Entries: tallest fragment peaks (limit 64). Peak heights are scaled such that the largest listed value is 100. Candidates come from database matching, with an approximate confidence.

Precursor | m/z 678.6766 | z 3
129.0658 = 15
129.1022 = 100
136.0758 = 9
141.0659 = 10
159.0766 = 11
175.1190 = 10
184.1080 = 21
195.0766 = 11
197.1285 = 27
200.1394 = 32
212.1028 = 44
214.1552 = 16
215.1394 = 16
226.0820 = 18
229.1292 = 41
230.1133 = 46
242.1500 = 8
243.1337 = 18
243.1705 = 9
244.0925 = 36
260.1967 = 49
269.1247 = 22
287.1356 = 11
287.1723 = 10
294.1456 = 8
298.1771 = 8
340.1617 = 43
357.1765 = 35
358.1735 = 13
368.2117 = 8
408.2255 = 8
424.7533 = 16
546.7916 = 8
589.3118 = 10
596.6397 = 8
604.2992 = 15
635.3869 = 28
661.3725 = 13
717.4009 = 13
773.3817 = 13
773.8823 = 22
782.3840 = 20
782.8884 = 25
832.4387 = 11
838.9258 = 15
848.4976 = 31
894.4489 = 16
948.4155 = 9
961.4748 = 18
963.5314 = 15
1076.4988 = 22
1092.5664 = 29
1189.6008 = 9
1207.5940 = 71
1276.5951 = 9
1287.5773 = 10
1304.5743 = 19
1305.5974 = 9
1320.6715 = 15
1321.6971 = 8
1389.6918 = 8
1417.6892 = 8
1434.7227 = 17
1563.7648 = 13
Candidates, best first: {"AGTQIENIDEDFRDGLKL": 0.99}
Modified residues: none
Theoretical neutral mass: 2033.0065 Da
Share of listed intensity explained: 61%
Protein: Alpha-actinin-4 (ACTN4, O43707)
Species: Homo sapiens
Observed mass: 2033.008 Da
Order taken from the database: A1-G2, F12-L16, K17-L18
Marked peaks: 260.1967 (y2), 848.4976 (y7), 424.7533 (y7++), 963.5314 (y8), 1092.5664 (y9), 546.7916 (y9++), 1207.5940 (y10), 604.2992 (y10++), 1320.6715 (y11), 1434.7227 (y12), 1563.7648 (y13), 782.3840 (y13++), 838.9258 (y14++), 129.0658 (b2), 230.1133 (b3), 358.1735 (b4), 243.1705 (y2-NH3), 1417.6892 (y12-NH3), 773.3817 (y13-H2O++), 894.4489 (y15-NH3++), 212.1028 (b3-H2O), 340.1617 (b4-H2O), 141.0659 (GT-H2O internal), 159.0766 (GT internal), 214.1552 (QI-CO internal), 215.1394 (IE-CO internal), 226.0820 (EN-H2O internal), 242.1500 (QI internal), 243.1337 (IE internal), 244.0925 (EN internal), 269.1247 (GTQ-H2O internal), 287.1356 (GTQ internal), 357.1765 (IEN internal), 773.8823 (y13-H2O++ iso1), 782.8884 (y13++ iso1)

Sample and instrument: The sample is from Homo sapiens. The sample: clinical group: histologically normal; time: adult; material: monocytes; extract: basic reversed-phase peptide fractionation; method: basic reversed-phase fractionation, LTQ Orbitrap Elite; fraction: 16. MS/MS fragmentation: HCD.